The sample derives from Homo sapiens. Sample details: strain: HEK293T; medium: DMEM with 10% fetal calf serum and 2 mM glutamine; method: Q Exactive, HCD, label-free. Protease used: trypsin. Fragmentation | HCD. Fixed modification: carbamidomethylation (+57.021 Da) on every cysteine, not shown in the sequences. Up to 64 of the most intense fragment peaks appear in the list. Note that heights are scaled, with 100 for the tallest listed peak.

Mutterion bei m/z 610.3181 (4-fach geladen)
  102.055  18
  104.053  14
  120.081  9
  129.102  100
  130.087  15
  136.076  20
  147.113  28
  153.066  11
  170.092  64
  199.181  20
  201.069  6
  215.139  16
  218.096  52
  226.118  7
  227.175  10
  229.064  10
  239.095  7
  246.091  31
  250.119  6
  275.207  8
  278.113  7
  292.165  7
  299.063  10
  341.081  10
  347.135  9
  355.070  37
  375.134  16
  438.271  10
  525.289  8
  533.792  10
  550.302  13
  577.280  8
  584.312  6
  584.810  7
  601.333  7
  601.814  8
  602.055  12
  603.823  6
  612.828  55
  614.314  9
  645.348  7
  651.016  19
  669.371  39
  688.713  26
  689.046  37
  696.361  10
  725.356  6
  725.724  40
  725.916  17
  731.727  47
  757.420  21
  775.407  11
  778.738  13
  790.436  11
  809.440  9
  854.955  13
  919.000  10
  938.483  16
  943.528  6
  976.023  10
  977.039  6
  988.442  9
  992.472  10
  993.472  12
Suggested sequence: NMEINKEELLGTKEIEEYKK [high]
PTMs: none | Molecular formula: C106H176N26O37S | Intensity explained: 66% | Cleavages seen: 18 of 19 | Protein: Small ribosomal subunit protein mS35 (MRPS35, P82673) | Protein's organism: Homo sapiens | Measured neutral mass: 2437.243 Da | Residues the ladder does not order: none
Annotated peaks:
102.055 → Imm-E
104.053 → Imm-M
129.102 → y(1)-H2O
130.087 → y(1)-NH3
136.076 → Imm-Y
147.113 → y(1)
199.181 → internal-LL-CO
218.096 → a(2)
227.175 → internal-LL
229.064 → b(2)-NH3
246.091 → b(2)
275.207 → y(2)
292.165 → internal-YK
347.135 → a(3)
375.134 → b(3)
438.271 → y(3)
533.792 → y(8) 2+
584.312 → y(9) 2+
584.810 → y(9) 2+ isotope
603.823 → y(10)-H2O 2+
612.828 → y(10) 2+
651.016 → y(16) 3+
669.371 → y(11) 2+
688.713 → y(17) 3+
689.046 → y(17) 3+ isotope
696.361 → y(5)
725.916 → y(12) 2+
731.727 → y(18) 3+
775.407 → y(19) 3+
790.436 → y(13) 2+
809.440 → y(6)
854.955 → y(14) 2+
919.000 → y(15) 2+
938.483 → y(7)
976.023 → y(16) 2+
988.442 → b(8)